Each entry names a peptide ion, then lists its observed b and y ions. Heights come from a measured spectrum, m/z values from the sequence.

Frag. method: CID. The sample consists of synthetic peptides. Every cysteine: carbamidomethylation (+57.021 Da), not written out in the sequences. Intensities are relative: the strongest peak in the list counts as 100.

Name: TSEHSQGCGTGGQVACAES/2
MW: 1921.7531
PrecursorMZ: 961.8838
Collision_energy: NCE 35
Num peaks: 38
306.1296 1 y3
318.1296 1 b3
455.1885 1 b4
466.1602 12 y4
537.1973 13 y5
542.2205 2 b5
580.2253 1 b12^2
636.2657 6 y6
644.2546 2 b13^2
670.2791 9 b6
693.7888 2 b14^2
727.3005 4 b7
729.3073 3 b15^2
764.3243 7 y7
803.3226 1 y16^2
821.3458 5 y8
844.8412 30 b17^2
867.8439 4 y17^2
878.3672 14 y9
887.3312 17 b8
909.3625 100 b18^2
911.3600 1 y18^2
944.3527 22 b9
979.4149 2 y10
1036.4364 10 y11
1045.4004 15 b10
1102.4218 7 b11
1159.4432 5 b12
1196.4670 5 y12
1253.4885 12 y13
1287.5018 20 b13
1381.5471 1 y14
1386.5703 49 b14
1457.6074 39 b15
1468.5791 3 y15
1605.6381 1 y16
1617.6381 2 b16
1688.6752 1 b17

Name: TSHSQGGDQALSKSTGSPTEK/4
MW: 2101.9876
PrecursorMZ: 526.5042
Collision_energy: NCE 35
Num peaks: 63
189.0870 1 b2
189.1052 1 y3^2
207.0926 1 b4^2
237.6316 5 y4^2
271.1219 2 b5^2
276.1554 1 y2
281.1476 1 y5^2
309.6583 1 y6^2
312.1662 1 y9^3
326.1459 2 b3
328.1433 1 b7^2
341.1768 1 y10^3
360.1821 2 y7^2
377.2031 9 y3
378.8716 3 y11^3
385.6568 39 b8^2
402.5506 4 y12^3
403.6982 3 y8^2
413.1779 2 b4
445.2368 12 y13^3
449.6861 57 b9^2
462.2199 9 b14^3
467.7456 22 y9^2
474.2558 15 y4
483.5791 9 y14^3
485.2047 38 b10^2
495.9025 6 b15^3
502.5862 8 y15^3
511.2617 54 y10^2
521.5934 1 y16^3
541.2365 10 b5
543.9203 2 b17^3
561.2878 5 y5
564.2796 1 y17^3
567.8037 100 y11^2
576.2712 2 b18^3
585.2627 11 b12^2
598.2579 4 b6
603.3223 76 y12^2
618.3093 23 y6
638.9766 3 y19^3
649.3102 8 b13^2
652.9680 2 b20^3
655.2794 7 b7
667.3515 33 y13^2
692.8262 4 b14^2
719.3570 4 y7
724.8650 6 y14^2
743.3500 3 b15^2
753.3757 7 y15^2
770.3064 16 b8
781.8865 12 y16^2
806.3890 7 y8
815.3768 4 b17^2
845.9158 1 y17^2
889.4318 1 y18^2
898.3649 3 b9
934.4840 1 y9
969.4020 3 b10
1021.5161 1 y10
1082.4861 1 b11
1134.6001 1 y11
1169.5182 1 b12

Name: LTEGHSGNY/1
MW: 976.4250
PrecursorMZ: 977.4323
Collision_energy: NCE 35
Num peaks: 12
296.1241 1 y2
353.1456 1 y3
401.2031 1 b4
440.1776 3 y4
538.2620 62 b5
577.2365 25 y5
625.2940 54 b6
634.2579 47 y6
682.3155 24 b7
763.3005 42 y7
796.3584 100 b8
864.3483 13 y8

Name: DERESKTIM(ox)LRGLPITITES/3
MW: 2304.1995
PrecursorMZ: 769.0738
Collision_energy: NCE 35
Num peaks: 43
235.0925 1 y2
245.0768 1 b2
309.1299 1 b5^2
336.1401 6 y3
373.1774 1 b6^2
401.1779 1 b3
423.7012 1 b7^2
449.2242 1 y4
480.2433 1 b8^2
530.2205 1 b4
543.8113 1 y10^2
550.2719 3 y5
600.3533 1 y11^2
610.3030 2 b10^2
617.2526 1 b5
663.3560 3 y6
673.8710 1 y12^2
688.3536 5 b11^2
716.8643 15 b12^2
745.3475 2 b6
760.4087 13 y7
773.4063 7 b13^2
821.9327 3 b14^2
844.9844 1 y15^2
846.3952 2 b7
873.4928 2 y8
878.4747 34 b15^2
888.5004 3 y16^2
928.9986 34 b16^2
930.5142 12 y9
959.4792 2 b8
985.5406 100 b17^2
1036.0645 33 b18^2
1086.6154 1 y10
1095.5935 1 y19^2
1100.5857 3 b19^2
1106.5146 1 b9
1199.6995 1 y11
1219.5988 1 b10
1346.7349 1 y12
1459.8188 1 y13
1545.8053 1 b13
1688.9615 1 y15

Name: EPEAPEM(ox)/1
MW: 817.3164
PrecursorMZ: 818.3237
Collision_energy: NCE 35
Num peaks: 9
295.0958 1 y2
356.1452 3 b3
392.1486 100 y3
427.1823 1 b4
463.1857 14 y4
524.2351 1 b5
592.2283 5 y5
653.2777 2 b6
689.2811 1 y6

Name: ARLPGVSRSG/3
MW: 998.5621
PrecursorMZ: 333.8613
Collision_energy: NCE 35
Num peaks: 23
160.0899 1 y3^2
163.0713 2 y2
171.1184 1 b3^2
203.6059 16 y4^2
219.6448 2 b4^2
228.1455 2 b2
248.1555 9 b5^2
253.1401 15 y5^2
297.6897 88 b6^2
319.1725 5 y3
341.2057 13 b7^2
341.2296 13 b3
386.7192 2 y8^2
406.2045 100 y4
419.2563 5 b8^2
438.2823 1 b4
462.7723 2 b9^2
464.7698 1 y9^2
495.3038 33 b5
505.2729 5 y5
562.2944 6 y6
594.3722 7 b6
659.3471 1 y7

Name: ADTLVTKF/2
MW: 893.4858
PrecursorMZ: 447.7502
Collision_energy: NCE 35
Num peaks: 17
166.0863 57 y1
187.0713 10 b2
288.1190 9 b3
294.1812 8 y2
304.1943 1 y5^2
354.7182 15 y6^2
365.2107 46 b7^2
395.2289 29 y3
401.2031 18 b4
412.2316 2 y7^2
494.2973 50 y4
500.2715 33 b5
601.3192 17 b6
607.3813 12 y5
708.4291 18 y6
729.4141 100 b7
823.4560 1 y7

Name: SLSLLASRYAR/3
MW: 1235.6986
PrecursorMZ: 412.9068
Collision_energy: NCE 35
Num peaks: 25
123.5817 1 y2^2
175.1190 1 y1
201.1234 22 b2
205.1133 1 y3^2
246.1561 1 y2
283.1639 1 y4^2
288.1554 2 b3
326.6799 1 y5^2
362.1985 5 y6^2
401.2395 2 b4
409.2194 1 y3
418.7405 5 y7^2
475.2825 5 y8^2
496.2822 1 b9^2
514.3235 1 b5
518.7985 100 y9^2
531.8007 1 b10^2
565.3205 1 y4
575.3406 1 y10^2
585.3607 1 b6
652.3525 1 y5
672.3926 1 b7
723.3896 1 y6
828.4938 1 b8
836.4737 1 y7

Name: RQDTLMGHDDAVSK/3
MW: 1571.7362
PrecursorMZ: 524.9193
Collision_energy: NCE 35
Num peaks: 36
167.1103 1 y3^2
200.6006 1 b3^2
234.1448 18 y2
251.1244 1 b4^2
260.1423 1 y5^2
285.1670 4 b2
307.6665 1 b5^2
333.2133 2 y3
373.1867 1 b6^2
386.1852 34 y7^2
400.1939 29 b3
404.2504 21 y4
414.6960 29 y8^2
470.2269 25 b8^2
480.2162 33 y9^2
501.2416 21 b4
519.2773 97 y5
585.2538 65 b10^2
587.2820 43 y11^2
614.3256 59 b5
620.7724 100 b11^2
634.3043 49 y6
670.3066 70 b12^2
708.8248 3 y13^2
713.8226 47 b13^2
745.3661 28 b6
771.3632 14 y7
802.3876 38 b7
828.3846 39 y8
939.4465 2 b8
959.4251 8 y9
1054.4735 1 b9
1072.5092 1 y10
1169.5004 1 b10
1173.5569 1 y11
1240.5375 1 b11

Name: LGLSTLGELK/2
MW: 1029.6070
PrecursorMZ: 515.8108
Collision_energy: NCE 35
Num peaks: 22
147.1128 1 y1
171.1128 9 b2
260.1969 15 y2
280.1761 1 y5^2
284.1969 19 b3
330.7000 1 y6^2
371.2289 11 b4
374.2160 1 y7^2
389.2395 5 y3
430.7580 31 y8^2
446.2609 42 y4
459.2687 2 y9^2
472.2766 6 b5
559.3450 27 y5
585.3607 10 b6
642.3821 3 b7
660.3926 43 y6
747.4247 100 y7
771.4247 9 b8
860.5088 33 y8
884.5088 6 b9
917.5302 30 y9

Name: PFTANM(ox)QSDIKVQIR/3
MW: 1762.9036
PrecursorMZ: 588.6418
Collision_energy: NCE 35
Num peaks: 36
175.1190 1 y1
208.6344 1 y3^2
245.1284 8 b2
258.1686 1 y4^2
288.2030 1 y2
322.2161 3 y5^2
346.1761 3 b3
378.7581 26 y6^2
416.2616 6 y3
417.2133 3 b4
436.2716 2 y7^2
479.7876 4 y8^2
515.3300 18 y4
531.2562 2 b5
543.8170 2 y9^2
617.3347 5 y10^2
643.4250 7 y5
674.3561 13 y11^2
674.8319 13 b12^2
678.2916 4 b6
709.8746 18 y12^2
738.8612 1 b13^2
756.5090 4 y6
760.3985 100 y13^2
795.4033 2 b14^2
806.3502 1 b7
833.9327 24 y14^2
871.5359 2 y7
893.3822 1 b8
958.5680 2 y8
1008.4091 8 b9
1086.6266 1 y9
1121.4932 1 b10
1233.6620 1 y10
1249.5881 1 b11
1476.7151 1 b13

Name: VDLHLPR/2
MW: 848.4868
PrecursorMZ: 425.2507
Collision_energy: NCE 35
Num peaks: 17
175.1190 4 y1
215.1026 7 b2
233.1264 1 b4^2
261.6610 35 y4^2
272.1717 26 y2
289.6685 1 b5^2
318.2030 100 y5^2
328.1867 3 b3
338.1949 1 b6^2
375.7165 29 y6^2
385.2558 44 y3
465.2456 10 b4
522.3147 27 y4
578.3297 12 b5
635.3987 11 y5
675.3824 1 b6
750.4257 4 y6